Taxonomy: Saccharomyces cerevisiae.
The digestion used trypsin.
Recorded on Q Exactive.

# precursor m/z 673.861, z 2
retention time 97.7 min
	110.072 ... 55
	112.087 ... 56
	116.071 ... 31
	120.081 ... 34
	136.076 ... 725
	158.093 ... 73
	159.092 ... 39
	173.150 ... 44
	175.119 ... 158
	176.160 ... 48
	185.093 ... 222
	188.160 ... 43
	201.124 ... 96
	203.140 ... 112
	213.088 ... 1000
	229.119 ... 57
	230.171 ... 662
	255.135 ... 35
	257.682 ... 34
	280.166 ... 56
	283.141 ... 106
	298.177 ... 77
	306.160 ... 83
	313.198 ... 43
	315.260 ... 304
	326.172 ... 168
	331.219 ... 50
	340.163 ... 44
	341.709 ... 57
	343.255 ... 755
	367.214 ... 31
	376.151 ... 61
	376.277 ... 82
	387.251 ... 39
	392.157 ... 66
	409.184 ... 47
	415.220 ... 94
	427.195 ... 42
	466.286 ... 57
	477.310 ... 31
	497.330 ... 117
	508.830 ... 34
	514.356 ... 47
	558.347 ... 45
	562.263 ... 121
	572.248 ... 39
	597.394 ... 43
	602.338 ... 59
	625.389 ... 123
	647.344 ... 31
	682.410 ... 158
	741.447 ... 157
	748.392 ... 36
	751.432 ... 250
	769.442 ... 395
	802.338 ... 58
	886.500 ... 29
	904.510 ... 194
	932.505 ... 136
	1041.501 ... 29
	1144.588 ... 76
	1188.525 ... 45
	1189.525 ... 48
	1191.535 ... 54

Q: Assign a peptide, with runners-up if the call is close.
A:
#1 [TMT6plex]-IPGQGSYPDIA: 99%

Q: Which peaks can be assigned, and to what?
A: 136.076 = immonium Y, 203.140 = y2, 230.171 = whole tag, 283.141 = internal PGQ, 315.260 = a1, 326.172 = internal PDI, 340.163 = internal PGQG, 343.255 = b1, 376.151 = internal YPD, 415.220 = y4, 427.195 = internal PGQGS, 497.330 = b3, 597.394 = a4, 625.389 = b4, 682.410 = b5, 741.447 = a6, 751.432 = b6-H2O, 769.442 = b6, 904.510 = a7, 932.505 = b7, 1144.588 = b9